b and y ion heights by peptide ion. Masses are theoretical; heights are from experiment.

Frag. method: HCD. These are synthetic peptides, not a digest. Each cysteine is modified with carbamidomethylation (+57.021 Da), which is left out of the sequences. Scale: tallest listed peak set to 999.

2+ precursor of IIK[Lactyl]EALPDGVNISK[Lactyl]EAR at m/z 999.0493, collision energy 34
175.119	120	y_1
227.175	21	b_2
246.156	59	y_2
427.292	113	b_3
556.334	42	b_4
627.371	79	b_5
662.347	38	y_5
775.431	21	y_6
889.474	64	y_7
1045.564	232	y_9
1160.591	29	y_10
1257.643	999	y_11
1335.752	19	b_12
1370.727	136	y_12
1441.765	123	y_13
1570.807	105	y_14
1770.923	22	y_15

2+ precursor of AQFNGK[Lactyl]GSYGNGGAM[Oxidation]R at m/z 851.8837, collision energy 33
175.119	218	y_1
200.103	975	b_2
322.154	72	y_2
347.171	178	b_3
393.191	41	y_3
421.185	58	y_8²⁺
450.213	63	y_4
507.234	203	y_5
518.236	102	b_5
593.269	40	y_11²⁺
621.277	81	y_6
678.299	455	y_7
775.373	40	b_7
841.362	225	y_8
928.394	207	y_9
985.416	999	y_10
1185.532	181	y_11
1242.553	361	y_12
1356.596	211	y_13
1503.665	159	y_14

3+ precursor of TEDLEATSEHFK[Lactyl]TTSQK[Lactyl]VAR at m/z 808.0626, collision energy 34
175.119	297	y_1
231.098	673	b_2
246.156	111	y_2
345.224	102	y_3
346.124	999	b_3
545.341	107	y_4
673.399	104	y_5
723.889	295	y_11²⁺
760.431	285	y_6
831.926	165	y_13²⁺
861.479	262	y_7
882.450	250	y_14²⁺
917.968	523	y_15²⁺
962.527	596	y_8
982.490	414	y_16²⁺
1039.032	242	y_17²⁺
1096.545	527	y_18²⁺
1162.643	688	y_9
1309.711	621	y_10
1446.770	219	y_11
1575.812	58	y_12
1662.845	83	y_13

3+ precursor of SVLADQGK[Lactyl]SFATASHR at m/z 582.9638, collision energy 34
175.119	347	y_1
187.108	650	b_2
235.627	15	y_4²⁺
286.151	19	y_5²⁺
300.192	173	b_3
312.178	96	y_2
371.229	37	b_4
395.204	29	y_7²⁺
399.210	245	y_3
438.720	31	y_8²⁺
470.247	292	y_4
538.778	67	y_9²⁺
567.289	102	y_10²⁺
571.295	452	y_5
631.318	98	y_11²⁺
642.332	521	y_6
688.831	197	y_12²⁺
724.350	195	y_13²⁺
780.892	239	y_14²⁺
789.400	418	y_7
876.432	999	y_8
1076.548	180	y_9
1133.570	471	y_10
1261.628	38	y_11
1376.655	35	y_12

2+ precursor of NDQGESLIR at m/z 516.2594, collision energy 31
175.119	964	y_1
230.077	306	b_2
288.203	999	y_2
337.695	20	y_6²⁺
358.136	128	b_3
401.287	816	y_3
459.238	90	y_8²⁺
617.362	111	y_5
674.383	881	y_6
802.442	601	y_7
917.469	82	y_8

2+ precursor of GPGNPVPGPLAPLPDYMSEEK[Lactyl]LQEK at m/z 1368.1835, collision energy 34
147.113	72	y_1
155.081	259	b_2
212.103	115	b_3
276.155	55	y_2
326.146	999	b_4
404.214	86	y_3
423.199	197	b_5
517.298	193	y_4
522.267	742	b_6
676.341	108	b_8
717.414	231	y_5
846.457	171	y_6
957.515	183	b_11
975.499	83	y_7
1062.531	155	y_8
1107.554	266	y_19²⁺
1167.652	116	b_13
1356.635	207	y_10
1568.715	390	y_12
1778.852	529	y_14

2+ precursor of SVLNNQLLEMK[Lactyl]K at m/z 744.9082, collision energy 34
147.113	320	y_1
187.108	235	b_2
300.192	999	b_3
347.229	202	y_2
478.269	132	y_3
595.316	51	y_9²⁺
607.312	202	y_4
720.396	174	y_5
833.480	197	y_6
1075.582	121	y_8
1189.625	379	y_9

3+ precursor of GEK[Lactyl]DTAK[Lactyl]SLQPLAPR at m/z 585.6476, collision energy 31
172.108	4	y_3²⁺
175.119	339	y_1
187.071	113	b_2
272.172	350	y_2
277.176	197	y_5²⁺
343.209	85	y_3
387.187	121	b_3
437.711	113	b_7²⁺
441.264	50	y_8²⁺
456.293	65	y_4
481.227	66	b_8²⁺
502.214	50	b_4
537.769	9	b_9²⁺
553.346	999	y_5
601.799	11	b_10²⁺
603.262	81	b_5
627.364	16	y_11²⁺
650.325	5	b_11²⁺
674.299	101	b_6
681.404	269	y_6
684.878	12	y_12²⁺
794.488	69	y_7
874.415	47	b_7
881.520	45	y_8
961.447	95	b_8
1074.531	4	b_9
1202.590	24	b_10

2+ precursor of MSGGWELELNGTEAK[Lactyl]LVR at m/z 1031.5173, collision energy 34
175.119	325	y_1
219.080	28	b_2
274.187	112	y_2
333.123	94	b_4
387.271	168	y_3
519.202	96	b_5
587.388	77	y_4
648.245	146	b_6
658.425	246	y_5
761.329	99	b_7
787.467	141	y_6
888.515	150	y_7
890.371	49	b_8
945.536	669	y_8
1059.579	991	y_9
1172.663	999	y_10
1301.706	866	y_11
1414.790	670	y_12
1543.833	367	y_13

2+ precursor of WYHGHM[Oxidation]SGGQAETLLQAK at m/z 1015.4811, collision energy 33
147.113	326	y_1
218.150	759	y_2
346.208	639	y_3
459.293	580	y_4
487.209	999	b_3
572.377	346	y_5
579.233	252	b_10²⁺
614.751	258	b_11²⁺
673.424	174	y_6
679.273	667	b_12²⁺
681.289	302	b_5
729.796	742	b_13²⁺
786.338	189	b_14²⁺
802.467	166	y_7
828.325	272	b_6
840.910	479	y_16²⁺
842.880	295	b_15²⁺
873.504	186	y_8
906.910	219	b_16²⁺
1115.605	351	y_11
1157.458	182	b_10
1202.638	451	y_12
1349.673	178	y_13

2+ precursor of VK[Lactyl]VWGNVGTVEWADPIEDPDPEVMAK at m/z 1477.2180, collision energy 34
147.113	57	y_1
218.150	75	y_2
300.192	542	b_2
349.190	115	y_3
399.260	341	b_3
448.259	155	y_4
585.340	65	b_4
642.361	100	b_5
674.354	999	y_6
756.404	118	b_6
855.472	161	b_7
886.434	768	y_8
1001.461	117	y_9
1130.503	76	y_10
1340.640	535	y_12
1455.667	106	y_13
1526.704	134	y_14

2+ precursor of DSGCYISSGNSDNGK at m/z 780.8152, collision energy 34
147.113	567	y_1
203.066	361	b_2
318.177	857	y_3
420.118	247	b_4
520.236	235	y_5
778.333	248	y_8
865.365	999	y_9
978.449	299	y_10